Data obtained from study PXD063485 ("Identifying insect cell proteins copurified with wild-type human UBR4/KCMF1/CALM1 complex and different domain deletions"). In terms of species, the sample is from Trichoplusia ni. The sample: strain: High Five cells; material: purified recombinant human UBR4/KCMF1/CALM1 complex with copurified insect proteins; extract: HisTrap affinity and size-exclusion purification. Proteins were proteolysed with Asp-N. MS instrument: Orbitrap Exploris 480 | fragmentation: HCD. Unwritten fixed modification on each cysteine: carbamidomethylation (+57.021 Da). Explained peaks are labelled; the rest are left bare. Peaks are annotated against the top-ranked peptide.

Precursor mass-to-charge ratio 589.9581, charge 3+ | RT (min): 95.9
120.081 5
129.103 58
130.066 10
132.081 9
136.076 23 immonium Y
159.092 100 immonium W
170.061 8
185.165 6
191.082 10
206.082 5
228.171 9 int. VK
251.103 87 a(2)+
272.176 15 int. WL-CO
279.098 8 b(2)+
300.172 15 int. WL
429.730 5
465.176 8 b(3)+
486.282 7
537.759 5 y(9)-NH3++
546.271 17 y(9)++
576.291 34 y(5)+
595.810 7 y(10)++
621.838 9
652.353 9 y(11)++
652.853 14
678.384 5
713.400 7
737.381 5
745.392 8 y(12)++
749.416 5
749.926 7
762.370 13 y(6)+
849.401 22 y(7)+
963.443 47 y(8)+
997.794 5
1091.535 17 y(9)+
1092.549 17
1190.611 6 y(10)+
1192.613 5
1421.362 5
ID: DYWLVKNSWGRTWG (very strong)
Precursor mass error: -0.2 ppm; Matched intensity: 68%; Bonds covered: 8 of 13; From protein: Cathepsin L-like (LOC113506377, A0A7E5WWZ6); Location: 302-315; Organism: Trichoplusia ni; Precursor neutral mass: 1766.852 Da; Order not fixed by the main ion series: D1-Y2, G10-G14